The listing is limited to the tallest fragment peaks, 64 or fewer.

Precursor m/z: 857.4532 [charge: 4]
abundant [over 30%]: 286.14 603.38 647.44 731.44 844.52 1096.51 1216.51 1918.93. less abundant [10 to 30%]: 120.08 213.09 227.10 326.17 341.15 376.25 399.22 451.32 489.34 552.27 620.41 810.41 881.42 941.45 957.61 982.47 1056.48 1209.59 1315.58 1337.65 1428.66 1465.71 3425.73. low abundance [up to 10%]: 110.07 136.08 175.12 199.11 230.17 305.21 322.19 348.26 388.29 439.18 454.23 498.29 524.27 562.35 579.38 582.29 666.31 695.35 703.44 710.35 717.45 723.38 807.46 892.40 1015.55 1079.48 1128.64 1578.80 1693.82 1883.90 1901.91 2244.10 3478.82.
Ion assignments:
  175.12 y1 +R
  322.19 y2 +F
  695.35 y5 +MEI
  881.42 y7 +GE
  982.47 y8 +T
  1096.51 y9 +N
  1209.59 y10 +L
  1337.65 y11 +Q
  1465.71 y12 +Q
  1578.80 y13 +L
  1693.82 y14 +D
  1918.93 y16 +PQ
  2244.10 y19 +PDL
  376.25 b1 +[TMTpro]-A
  489.34 b2 +L
  603.38 b3 +N
  731.44 b4 +Q
  844.52 b5 +L
  957.61 b6 +L
  1079.48 y9-NH3
  1901.91 y16-NH3
  348.26 a1
  703.44 a4
  199.11 internal PE-CO
  213.09 internal PD
  227.10 internal PE
  326.17 internal PDL
  341.15 internal PQD
  439.18 internal PEPD
  454.23 internal DLPQ
  552.27 internal PEPDL
  582.29 internal PQDLQ
  666.31 internal PDLPQD
  710.35 internal PQDLQQ
  120.08 imm(F)
  305.21 intact tag
Proposed peptide: [TMTpro]-ALNQLLPEPDLPQDLQQLNTGEMEIFR (prob. 99%)
Theoretical neutral mass: 3425.7825 Da
Explained intensity: 59%
Bonds covered: 19 of 26
From protein: Signal transducer and activator of transcription (Stat2, Q5XI26)
Residues: 772-798
Order taken from the database: P7-E8, P9-L11, P12-Q13, G21-E22, M23-I25

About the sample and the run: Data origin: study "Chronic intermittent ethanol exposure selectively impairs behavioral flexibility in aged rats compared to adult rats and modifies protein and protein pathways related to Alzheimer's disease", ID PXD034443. The sample was sourced from Rattus norvegicus. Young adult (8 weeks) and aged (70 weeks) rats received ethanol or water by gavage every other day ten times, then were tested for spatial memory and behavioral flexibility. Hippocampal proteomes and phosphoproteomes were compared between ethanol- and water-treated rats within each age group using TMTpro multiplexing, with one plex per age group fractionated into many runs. Conditions of this sample: material: hippocampus; time: young adult (8 weeks old at start); tmt mix: ethanol gavage and water gavage rats; fraction: 24. Proteins were cut into peptides with trypsin. Note that the instrument was Q Exactive HF.